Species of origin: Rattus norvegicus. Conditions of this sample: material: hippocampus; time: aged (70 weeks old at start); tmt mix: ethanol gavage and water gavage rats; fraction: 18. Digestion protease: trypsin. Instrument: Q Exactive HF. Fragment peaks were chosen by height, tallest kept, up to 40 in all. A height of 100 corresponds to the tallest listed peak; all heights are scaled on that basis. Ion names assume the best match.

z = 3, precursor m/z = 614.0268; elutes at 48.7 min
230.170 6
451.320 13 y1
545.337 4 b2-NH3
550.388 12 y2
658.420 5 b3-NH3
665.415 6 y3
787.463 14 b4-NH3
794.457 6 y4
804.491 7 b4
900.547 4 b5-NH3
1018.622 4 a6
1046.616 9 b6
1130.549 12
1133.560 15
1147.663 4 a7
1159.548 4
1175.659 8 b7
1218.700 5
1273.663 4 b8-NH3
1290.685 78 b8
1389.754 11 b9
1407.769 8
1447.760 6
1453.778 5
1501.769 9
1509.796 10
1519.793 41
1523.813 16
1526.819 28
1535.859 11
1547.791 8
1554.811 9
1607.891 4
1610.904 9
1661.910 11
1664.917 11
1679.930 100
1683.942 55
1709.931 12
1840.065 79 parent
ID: [TMTpro]-TRLELEEDVK[TMTpro] (secure)
Modifications: a TMTpro tag on the N-terminus and a TMTpro tag on K10
Share of listed intensity explained: 41%
Cleavages seen: 5 of 9
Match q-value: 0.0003